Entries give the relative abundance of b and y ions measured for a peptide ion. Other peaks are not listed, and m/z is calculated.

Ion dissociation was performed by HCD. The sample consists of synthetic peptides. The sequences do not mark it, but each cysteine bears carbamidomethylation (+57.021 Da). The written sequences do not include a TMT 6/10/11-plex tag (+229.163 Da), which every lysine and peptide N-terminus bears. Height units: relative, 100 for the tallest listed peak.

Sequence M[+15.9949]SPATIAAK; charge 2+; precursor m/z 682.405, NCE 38
376.276: I = 80.0 y1
377.206: I = 48.0 b1
447.313: I = 63.0 y2
450.789: I = 2.0 y7(2+)
464.238: I = 29.0 b2
494.305: I = 2.0 y8(2+)
518.350: I = 84.0 y3
631.434: I = 43.0 y4
632.328: I = 5.0 b4
732.482: I = 27.0 y5
803.519: I = 11.0 y6
846.459: I = 6.0 b6
900.572: I = 100.0 y7
917.496: I = 7.0 b7
987.604: I = 39.0 y8

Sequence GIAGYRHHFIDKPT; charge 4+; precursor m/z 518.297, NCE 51
217.118: I = 55.0 y2
287.192: I = 51.0 b1
400.276: I = 52.0 b2
424.253: I = 100.0 b6(2+)
471.313: I = 34.0 b3
492.782: I = 23.0 b7(2+)
528.334: I = 50.0 b4
561.312: I = 14.0 b8(2+)
574.376: I = 7.0 y3
634.846: I = 1.0 b9(2+)
689.403: I = 5.0 y4
690.391: I = 7.0 y9(2+)
691.398: I = 24.0 b5
800.433: I = 3.0 y11(2+)
802.487: I = 10.0 y5
847.499: I = 10.0 b6
984.558: I = 2.0 b7
1268.685: I = 1.0 b9

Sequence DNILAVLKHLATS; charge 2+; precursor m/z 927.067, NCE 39
345.197: I = 100.0 b1
459.240: I = 94.0 b2
528.278: I = 10.0 y5
572.324: I = 76.0 b3
663.431: I = 81.0 b8(2+)
685.408: I = 67.0 b4
731.961: I = 100.0 b9(2+)
756.445: I = 98.0 b5
788.503: I = 37.0 b10(2+)
824.022: I = 24.0 b11(2+)
855.514: I = 78.0 b6
885.536: I = 17.0 y6
968.598: I = 35.0 b7
998.620: I = 14.0 y7
1097.688: I = 7.0 y8
1168.725: I = 24.0 y9

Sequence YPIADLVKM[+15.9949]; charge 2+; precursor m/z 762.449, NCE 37
393.234: I = 100.0 b1
490.286: I = 6.0 b2
523.311: I = 9.0 y2
566.336: I = 2.0 y8(2+)
603.370: I = 12.0 b3
622.380: I = 4.0 y3
674.407: I = 10.0 b4
679.926: I = 23.0 b8(2+)
735.464: I = 8.0 y4
789.434: I = 43.0 b5
850.491: I = 4.0 y5
902.518: I = 19.0 b6
921.528: I = 7.0 y6
1001.587: I = 20.0 b7
1034.612: I = 2.0 y7
1131.665: I = 18.0 y8

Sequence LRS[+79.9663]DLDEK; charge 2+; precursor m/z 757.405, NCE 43
343.254: I = 58.0 b1
376.276: I = 82.0 y1
499.355: I = 54.0 b2
505.318: I = 100.0 y2
620.345: I = 16.0 y3
733.429: I = 28.0 y4
781.381: I = 5.0 b4
848.456: I = 12.0 y5

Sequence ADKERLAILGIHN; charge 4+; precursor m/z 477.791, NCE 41
133.061: I = 22.0 y1
270.120: I = 28.0 y2
301.207: I = 3.0 b1
353.550: I = 13.0 b5(3+)
383.204: I = 1.0 y3
387.250: I = 9.0 b3(2+)
391.245: I = 4.0 b6(3+)
414.924: I = 25.0 b7(3+)
416.234: I = 16.0 b2
440.225: I = 4.0 y4
451.771: I = 12.0 b4(2+)
452.619: I = 24.0 b8(3+)
490.313: I = 24.0 b9(3+)
509.320: I = 100.0 b10(3+)
529.822: I = 8.0 b5(2+)
547.015: I = 8.0 b11(3+)
553.309: I = 3.0 y5
586.364: I = 7.0 b6(2+)
621.882: I = 30.0 b7(2+)
678.424: I = 29.0 b8(2+)
734.966: I = 24.0 b9(2+)
763.477: I = 87.0 b10(2+)
902.535: I = 1.0 b4